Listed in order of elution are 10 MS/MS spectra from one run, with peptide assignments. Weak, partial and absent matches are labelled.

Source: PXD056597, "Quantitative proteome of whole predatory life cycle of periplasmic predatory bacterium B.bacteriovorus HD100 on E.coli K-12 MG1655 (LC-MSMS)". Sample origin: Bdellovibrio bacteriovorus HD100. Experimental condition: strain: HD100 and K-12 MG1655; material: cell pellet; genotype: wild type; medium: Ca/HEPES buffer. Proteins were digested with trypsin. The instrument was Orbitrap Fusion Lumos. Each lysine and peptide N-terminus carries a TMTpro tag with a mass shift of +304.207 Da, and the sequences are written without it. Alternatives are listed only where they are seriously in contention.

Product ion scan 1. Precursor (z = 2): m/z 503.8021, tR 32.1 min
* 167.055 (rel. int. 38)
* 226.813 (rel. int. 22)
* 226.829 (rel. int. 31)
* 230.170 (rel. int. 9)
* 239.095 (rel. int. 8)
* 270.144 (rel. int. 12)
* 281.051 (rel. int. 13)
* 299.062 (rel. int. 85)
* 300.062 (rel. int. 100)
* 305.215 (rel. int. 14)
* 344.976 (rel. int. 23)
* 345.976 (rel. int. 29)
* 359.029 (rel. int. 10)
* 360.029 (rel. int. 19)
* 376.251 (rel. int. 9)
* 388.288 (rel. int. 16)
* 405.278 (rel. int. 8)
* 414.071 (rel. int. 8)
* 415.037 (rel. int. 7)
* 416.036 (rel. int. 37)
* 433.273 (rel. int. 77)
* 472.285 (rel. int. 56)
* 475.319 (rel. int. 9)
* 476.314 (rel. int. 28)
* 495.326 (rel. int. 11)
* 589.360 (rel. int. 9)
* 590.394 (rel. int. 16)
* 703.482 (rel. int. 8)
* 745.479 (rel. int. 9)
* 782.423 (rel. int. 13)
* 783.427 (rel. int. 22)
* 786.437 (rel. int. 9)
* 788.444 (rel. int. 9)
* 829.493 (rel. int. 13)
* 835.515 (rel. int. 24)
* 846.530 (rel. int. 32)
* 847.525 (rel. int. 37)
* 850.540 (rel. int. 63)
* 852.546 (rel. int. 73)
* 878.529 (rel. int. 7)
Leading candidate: no confident match

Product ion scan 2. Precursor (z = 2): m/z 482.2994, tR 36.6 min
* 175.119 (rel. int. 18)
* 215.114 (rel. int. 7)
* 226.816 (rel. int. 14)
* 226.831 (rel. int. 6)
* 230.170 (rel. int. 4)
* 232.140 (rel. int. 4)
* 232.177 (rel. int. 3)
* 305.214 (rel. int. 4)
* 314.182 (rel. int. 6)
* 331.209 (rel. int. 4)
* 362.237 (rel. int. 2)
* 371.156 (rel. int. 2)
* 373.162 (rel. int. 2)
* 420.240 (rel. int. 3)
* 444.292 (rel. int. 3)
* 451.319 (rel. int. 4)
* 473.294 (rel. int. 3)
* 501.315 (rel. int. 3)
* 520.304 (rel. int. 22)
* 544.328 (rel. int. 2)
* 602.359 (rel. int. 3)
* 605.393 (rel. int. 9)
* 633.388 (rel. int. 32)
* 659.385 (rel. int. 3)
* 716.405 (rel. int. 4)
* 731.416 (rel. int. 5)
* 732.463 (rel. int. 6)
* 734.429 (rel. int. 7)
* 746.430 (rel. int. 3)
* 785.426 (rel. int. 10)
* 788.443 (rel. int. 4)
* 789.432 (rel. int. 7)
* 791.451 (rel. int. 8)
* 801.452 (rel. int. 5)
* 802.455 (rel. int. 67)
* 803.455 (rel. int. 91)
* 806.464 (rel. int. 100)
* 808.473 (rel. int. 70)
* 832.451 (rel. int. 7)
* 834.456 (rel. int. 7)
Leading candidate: GTGIVGR
Match probability: 0.95
Not ruled out: nothing close
Assigned peaks:
- 175.119: y1
- 215.114: y2-NH3
- 232.140: y2
- 305.214: whole tag
- 314.182: y3-NH3
- 331.209: y3
- 362.237: b1
- 444.292: y4
- 473.294: parent-H2O^2
- 501.315: y5
- 520.304: b3
- 602.359: y6
- 605.393: a4
- 633.388: b4
- 732.463: b5

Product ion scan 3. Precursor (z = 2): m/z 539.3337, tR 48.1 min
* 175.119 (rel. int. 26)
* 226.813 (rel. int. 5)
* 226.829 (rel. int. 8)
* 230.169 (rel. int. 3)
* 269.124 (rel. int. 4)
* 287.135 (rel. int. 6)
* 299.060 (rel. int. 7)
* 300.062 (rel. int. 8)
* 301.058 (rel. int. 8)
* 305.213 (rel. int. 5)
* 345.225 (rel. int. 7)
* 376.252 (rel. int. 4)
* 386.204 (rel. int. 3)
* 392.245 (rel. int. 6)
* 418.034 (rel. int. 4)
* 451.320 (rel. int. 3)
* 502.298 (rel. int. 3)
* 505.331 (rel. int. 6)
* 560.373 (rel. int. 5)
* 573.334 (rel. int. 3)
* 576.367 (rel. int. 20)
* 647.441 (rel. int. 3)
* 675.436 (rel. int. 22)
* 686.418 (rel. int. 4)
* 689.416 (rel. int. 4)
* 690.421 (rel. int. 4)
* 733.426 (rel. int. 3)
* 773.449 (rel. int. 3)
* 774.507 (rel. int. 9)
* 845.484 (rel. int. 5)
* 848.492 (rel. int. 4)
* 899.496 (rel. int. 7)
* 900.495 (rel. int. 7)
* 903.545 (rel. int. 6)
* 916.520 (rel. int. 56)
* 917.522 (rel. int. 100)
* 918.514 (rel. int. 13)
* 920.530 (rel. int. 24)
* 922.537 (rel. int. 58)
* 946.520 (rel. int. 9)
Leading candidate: SIAVVER
Match probability: 0.95
Not ruled out: nothing close
Assigned peaks:
- 175.119: y1
- 287.135: y2-NH3
- 305.213: whole tag
- 386.204: y3-NH3
- 392.245: b1
- 502.298: y4
- 505.331: b2
- 573.334: y5
- 576.367: b3
- 647.441: a4
- 675.436: b4
- 686.418: y6
- 774.507: b5
- 903.545: b6

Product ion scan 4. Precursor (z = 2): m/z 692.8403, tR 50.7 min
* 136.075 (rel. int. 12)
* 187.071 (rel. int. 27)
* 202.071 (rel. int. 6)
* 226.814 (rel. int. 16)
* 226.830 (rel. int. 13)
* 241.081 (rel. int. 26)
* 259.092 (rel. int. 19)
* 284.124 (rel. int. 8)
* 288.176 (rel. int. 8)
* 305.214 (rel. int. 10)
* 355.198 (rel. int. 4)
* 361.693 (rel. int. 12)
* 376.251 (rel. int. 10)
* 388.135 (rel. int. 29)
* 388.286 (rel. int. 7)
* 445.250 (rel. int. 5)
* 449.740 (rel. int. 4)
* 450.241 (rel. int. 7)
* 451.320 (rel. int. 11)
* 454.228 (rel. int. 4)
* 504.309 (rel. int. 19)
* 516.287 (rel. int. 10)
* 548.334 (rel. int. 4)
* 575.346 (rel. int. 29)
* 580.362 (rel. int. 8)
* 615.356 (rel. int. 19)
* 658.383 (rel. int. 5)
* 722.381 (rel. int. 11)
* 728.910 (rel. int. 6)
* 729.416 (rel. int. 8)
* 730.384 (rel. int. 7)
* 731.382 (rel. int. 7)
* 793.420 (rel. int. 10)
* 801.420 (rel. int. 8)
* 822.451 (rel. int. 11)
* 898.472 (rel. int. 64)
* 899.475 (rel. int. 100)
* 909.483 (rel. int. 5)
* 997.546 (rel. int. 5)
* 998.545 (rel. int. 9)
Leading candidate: no reliable match

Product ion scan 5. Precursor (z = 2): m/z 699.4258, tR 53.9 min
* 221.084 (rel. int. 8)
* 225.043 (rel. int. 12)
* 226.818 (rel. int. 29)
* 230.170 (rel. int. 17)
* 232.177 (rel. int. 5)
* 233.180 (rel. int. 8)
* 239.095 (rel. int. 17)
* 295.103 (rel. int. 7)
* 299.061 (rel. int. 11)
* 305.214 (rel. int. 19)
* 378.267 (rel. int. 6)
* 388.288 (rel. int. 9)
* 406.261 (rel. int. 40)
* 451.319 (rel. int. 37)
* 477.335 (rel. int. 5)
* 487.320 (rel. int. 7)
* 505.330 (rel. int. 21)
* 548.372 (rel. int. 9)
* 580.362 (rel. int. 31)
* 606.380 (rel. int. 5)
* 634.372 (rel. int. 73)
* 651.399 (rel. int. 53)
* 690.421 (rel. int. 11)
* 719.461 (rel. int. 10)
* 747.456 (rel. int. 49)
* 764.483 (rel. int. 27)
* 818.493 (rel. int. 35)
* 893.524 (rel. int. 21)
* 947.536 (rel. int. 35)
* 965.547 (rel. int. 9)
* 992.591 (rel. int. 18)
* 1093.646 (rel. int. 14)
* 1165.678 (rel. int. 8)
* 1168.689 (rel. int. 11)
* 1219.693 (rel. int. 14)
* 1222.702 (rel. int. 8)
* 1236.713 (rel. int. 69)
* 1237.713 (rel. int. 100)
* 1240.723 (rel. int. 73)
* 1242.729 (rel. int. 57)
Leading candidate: TVEIAEK
Match probability: 0.95
Not ruled out: nothing close
Assigned peaks:
- 305.214: whole tag
- 378.267: a1
- 406.261: b1
- 451.319: y1
- 477.335: a2
- 487.320: b2-H2O
- 505.330: b2
- 580.362: y2
- 606.380: a3
- 634.372: b3
- 651.399: y3
- 690.421: parent-H2O^2
- 719.461: a4
- 747.456: b4
- 764.483: y4
- 818.493: b5
- 893.524: y5
- 947.536: b6
- 992.591: y6

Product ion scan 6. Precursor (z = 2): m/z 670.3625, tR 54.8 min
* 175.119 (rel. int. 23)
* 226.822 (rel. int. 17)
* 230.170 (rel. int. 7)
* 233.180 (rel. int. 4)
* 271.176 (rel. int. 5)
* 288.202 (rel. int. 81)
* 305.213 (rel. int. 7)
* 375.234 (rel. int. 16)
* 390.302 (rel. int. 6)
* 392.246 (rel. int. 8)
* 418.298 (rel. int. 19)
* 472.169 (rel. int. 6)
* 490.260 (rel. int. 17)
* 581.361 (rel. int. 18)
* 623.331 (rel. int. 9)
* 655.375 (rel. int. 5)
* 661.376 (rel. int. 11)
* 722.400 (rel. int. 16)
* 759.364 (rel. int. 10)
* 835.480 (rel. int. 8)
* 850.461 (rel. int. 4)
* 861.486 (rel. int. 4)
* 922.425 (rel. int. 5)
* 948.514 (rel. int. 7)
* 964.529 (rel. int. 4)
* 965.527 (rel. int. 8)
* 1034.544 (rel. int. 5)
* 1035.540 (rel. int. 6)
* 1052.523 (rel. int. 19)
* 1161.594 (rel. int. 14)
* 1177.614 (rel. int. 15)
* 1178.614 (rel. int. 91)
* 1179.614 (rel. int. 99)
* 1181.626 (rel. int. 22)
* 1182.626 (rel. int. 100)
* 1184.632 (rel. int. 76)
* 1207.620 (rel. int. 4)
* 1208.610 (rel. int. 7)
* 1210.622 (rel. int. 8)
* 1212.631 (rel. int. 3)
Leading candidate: LYPGDSDIR
Match probability: 0.80
Not ruled out: nothing close
Assigned peaks:
- 175.119: y1
- 271.176: y2-NH3
- 288.202: y2
- 305.213: whole tag
- 390.302: a1
- 418.298: b1
- 472.169: int(PGDSD)
- 490.260: y4
- 581.361: b2
- 759.364: y7
- 850.461: b5
- 922.425: y8
- 1052.523: b7
Further peaks fit a co-eluting peptide: SSSGVLESIR/2 at m/z 669.88, with y3 375.234, b4 623.331, b5 722.400, b6 835.480, b7 964.529

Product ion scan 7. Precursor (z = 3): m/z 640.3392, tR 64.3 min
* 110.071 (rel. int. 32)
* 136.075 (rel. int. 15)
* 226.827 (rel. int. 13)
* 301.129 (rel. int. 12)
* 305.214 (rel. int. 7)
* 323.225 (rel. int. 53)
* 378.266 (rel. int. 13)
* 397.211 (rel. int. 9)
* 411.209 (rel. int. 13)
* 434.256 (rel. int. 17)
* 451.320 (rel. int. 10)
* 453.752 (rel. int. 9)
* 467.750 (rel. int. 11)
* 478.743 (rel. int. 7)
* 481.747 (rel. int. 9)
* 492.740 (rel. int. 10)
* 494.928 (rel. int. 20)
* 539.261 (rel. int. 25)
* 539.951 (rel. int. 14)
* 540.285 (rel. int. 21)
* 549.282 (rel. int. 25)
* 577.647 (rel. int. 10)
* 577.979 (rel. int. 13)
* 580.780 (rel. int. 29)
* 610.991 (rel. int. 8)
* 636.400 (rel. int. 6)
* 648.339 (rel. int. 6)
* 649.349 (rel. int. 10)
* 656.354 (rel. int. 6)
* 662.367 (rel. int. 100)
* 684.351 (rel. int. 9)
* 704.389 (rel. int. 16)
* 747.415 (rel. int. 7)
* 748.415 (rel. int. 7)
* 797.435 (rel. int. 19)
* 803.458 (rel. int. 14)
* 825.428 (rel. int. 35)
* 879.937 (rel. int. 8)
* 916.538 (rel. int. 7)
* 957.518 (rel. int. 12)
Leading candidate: none found

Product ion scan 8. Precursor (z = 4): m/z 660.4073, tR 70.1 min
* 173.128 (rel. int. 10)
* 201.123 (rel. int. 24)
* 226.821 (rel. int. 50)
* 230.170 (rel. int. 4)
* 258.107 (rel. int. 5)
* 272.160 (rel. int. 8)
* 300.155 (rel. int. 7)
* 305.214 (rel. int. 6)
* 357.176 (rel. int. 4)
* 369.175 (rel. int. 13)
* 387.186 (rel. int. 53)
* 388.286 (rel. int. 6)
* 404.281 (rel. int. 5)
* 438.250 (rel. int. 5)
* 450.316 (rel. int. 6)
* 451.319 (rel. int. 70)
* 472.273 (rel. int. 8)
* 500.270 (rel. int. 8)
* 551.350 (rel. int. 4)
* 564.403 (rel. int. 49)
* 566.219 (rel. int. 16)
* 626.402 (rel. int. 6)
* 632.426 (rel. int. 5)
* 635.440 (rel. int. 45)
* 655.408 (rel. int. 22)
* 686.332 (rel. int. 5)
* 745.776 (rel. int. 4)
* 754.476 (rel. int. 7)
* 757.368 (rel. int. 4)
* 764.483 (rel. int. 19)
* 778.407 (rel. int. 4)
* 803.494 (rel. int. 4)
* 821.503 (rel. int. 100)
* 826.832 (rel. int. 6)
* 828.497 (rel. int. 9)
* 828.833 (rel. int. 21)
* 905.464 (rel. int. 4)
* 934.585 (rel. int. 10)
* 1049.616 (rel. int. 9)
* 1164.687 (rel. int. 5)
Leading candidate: none found

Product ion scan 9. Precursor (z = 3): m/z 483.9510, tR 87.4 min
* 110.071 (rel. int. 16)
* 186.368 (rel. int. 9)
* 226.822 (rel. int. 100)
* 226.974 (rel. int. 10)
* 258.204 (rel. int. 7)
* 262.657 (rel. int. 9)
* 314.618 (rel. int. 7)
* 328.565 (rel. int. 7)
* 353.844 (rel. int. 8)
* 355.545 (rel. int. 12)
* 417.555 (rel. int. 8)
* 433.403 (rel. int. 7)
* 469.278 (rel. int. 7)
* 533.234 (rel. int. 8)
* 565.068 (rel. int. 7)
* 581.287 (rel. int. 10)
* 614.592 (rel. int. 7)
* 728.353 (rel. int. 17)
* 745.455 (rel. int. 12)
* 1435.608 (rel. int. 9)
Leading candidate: not identified

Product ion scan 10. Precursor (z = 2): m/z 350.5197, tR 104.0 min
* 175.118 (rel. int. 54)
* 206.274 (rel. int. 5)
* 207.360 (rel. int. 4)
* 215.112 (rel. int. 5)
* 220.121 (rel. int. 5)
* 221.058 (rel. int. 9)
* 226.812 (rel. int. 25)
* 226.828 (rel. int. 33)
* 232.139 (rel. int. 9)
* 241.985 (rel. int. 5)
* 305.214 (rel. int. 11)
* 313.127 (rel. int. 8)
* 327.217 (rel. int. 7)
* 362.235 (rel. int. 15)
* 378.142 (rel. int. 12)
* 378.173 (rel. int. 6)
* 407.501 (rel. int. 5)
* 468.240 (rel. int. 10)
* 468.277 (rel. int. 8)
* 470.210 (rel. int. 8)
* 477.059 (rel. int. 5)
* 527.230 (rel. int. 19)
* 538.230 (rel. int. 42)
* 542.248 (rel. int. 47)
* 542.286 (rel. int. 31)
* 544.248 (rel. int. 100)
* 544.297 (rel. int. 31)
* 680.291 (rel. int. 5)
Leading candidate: unidentified